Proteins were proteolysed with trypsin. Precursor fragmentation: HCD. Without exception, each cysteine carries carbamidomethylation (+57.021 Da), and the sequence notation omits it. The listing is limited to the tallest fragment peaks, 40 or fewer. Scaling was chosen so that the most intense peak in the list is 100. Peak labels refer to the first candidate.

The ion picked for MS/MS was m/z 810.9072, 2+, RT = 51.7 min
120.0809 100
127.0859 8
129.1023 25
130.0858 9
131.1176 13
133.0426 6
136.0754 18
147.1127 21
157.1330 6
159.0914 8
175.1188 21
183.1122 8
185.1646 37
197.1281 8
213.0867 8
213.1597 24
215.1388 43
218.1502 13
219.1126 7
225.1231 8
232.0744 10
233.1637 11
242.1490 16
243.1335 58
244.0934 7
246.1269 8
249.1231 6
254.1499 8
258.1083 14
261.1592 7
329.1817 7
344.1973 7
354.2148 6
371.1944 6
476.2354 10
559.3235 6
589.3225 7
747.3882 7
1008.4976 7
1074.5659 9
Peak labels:
mz,ion
147.11,y1
218.15,y2
476.24,y4
589.32,y5
747.39,y7
1008.50,y9
243.13,b2
129.10,y1-18
130.09,y1-17
329.18,y3-18
225.12,b2-18
215.14,a2
242.15,int(LQ)
258.11,int(QE)
371.19,int(ELQ)
120.08,imm. F
Sequence: LELQEFNSALEEAK, confident
Modified residues: none
Theoretical neutral mass: 1619.8043 Da
Precursor error: -2.7 ppm
Bond coverage: 7 of 13
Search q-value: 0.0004
Observed mass: 1619.800 Da
Residues whose order the peaks leave open: L1-E2, L3-E5, F6-N7, S8-A9